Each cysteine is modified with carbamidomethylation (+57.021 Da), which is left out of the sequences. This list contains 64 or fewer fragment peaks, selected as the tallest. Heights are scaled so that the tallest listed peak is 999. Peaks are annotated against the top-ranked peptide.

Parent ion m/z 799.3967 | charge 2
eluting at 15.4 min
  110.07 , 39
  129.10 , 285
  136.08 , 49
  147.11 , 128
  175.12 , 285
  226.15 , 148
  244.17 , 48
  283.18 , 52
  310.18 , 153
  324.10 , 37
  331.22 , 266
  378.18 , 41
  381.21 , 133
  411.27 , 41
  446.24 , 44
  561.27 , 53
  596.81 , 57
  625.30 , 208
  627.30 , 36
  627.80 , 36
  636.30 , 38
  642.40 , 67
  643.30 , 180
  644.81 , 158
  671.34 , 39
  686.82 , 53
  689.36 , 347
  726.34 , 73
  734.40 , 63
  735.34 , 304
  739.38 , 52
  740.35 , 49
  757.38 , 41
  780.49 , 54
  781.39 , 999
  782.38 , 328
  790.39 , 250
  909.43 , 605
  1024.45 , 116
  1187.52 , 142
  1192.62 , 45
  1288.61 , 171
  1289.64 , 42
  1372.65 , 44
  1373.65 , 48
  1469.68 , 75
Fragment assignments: 147.11 y1 +K | 310.18 y2 +Y | 381.21 y3 +A | 909.43 y8 | 1024.45 y9 +D | 1187.52 y10 +Y | 1372.65 y12 +GK | 686.82 y12++ | 1469.68 y13 +P | 735.34 y13++ | 226.15 b2 +KP | 283.18 b3 +G | 411.27 b4 +K | 689.36 b6 +YD | 1288.61 b12 | 644.81 b12++ | 726.34 b13++ +Y | 129.10 y1-H2O | 671.34 b6-H2O | 636.30 b12-NH3++ | 790.39 prec-H2O++ | 446.24 PGKY internal | 561.27 PGKYD internal | 136.08 imm(Y) | 1373.65 y12 M+1
What it could be:
1. KPGKYDPSQSEAYK: near certain
Precursor mass error: +0.3 ppm
Explained intensity: 54%
Order not fixed by the main ion series: P7-E11

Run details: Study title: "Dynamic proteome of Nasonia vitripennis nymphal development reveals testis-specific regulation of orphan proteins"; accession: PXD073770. The analysed material came from Nasonia vitripennis. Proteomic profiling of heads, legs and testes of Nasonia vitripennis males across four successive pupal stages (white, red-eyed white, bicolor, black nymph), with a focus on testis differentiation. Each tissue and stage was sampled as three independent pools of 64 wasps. The proteins underwent trypsin digestion. The mass spectrometer used for acquisition was Q Exactive HF.